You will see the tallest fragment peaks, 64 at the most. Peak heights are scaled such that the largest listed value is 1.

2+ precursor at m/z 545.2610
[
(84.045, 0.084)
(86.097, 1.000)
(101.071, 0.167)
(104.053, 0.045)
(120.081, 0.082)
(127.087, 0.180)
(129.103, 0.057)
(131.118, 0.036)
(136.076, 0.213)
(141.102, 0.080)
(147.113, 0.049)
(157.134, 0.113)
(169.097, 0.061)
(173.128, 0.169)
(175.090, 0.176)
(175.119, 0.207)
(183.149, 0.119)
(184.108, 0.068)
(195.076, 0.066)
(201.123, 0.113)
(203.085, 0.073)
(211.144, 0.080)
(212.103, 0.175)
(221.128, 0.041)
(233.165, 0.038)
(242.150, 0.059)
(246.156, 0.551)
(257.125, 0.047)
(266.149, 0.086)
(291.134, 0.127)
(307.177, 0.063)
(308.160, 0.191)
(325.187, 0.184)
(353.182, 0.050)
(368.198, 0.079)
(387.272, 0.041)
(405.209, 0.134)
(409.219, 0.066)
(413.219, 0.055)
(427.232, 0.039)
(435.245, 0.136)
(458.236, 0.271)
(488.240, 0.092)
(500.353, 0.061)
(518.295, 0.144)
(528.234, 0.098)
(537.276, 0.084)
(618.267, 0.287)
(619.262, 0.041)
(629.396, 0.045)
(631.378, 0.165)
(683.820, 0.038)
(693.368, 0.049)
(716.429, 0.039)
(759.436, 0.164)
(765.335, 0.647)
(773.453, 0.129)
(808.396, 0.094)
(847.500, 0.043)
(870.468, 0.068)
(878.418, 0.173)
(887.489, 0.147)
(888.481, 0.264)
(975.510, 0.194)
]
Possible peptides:
- NPLFC(cam)PDAR | 0.99
PTMs: carbamidomethylation on C5
Elemental formula: C47H72N14O14S
Calculated mass: 1088.5073 Da
Mass error: +0.1 ppm
Explained intensity: 49%
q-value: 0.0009
Protein: Chorismate synthase (aroC, A0A3G8M6P7)
Precursor neutral mass: 1088.507 Da
Order not shown by the fragments: P6-D7
Annotated peaks: y1 (175.119) | y2 (246.156) | y4 (458.236) | y5 (618.267) | y6 (765.335) | y7 (878.418) | y8²⁺ (488.240) | b2 (212.103) | b3 (325.187) | b2-NH3 (195.076) | b3-H2O (307.177) | b3-NH3 (308.160) | a2 (184.108) | internal-PL-CO (183.149) | internal-PL (211.144) | immonium L/I (86.097) | immonium F (120.081)
Likely also present: AMQQLLTER, charge 2, m/z 545.29; its peaks: b2 (203.085) | y3 (405.209) | y4 (518.295) | y5 (631.378) | y6 (759.436) | y7 (887.489)

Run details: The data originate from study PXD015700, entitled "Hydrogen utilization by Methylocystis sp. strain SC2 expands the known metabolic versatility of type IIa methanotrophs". Organism(s): Methylocystis hydrogenophila. Experimental condition: strain: SC2; material: cells. Enzyme used for proteolysis: trypsin. The instrument was Q Exactive.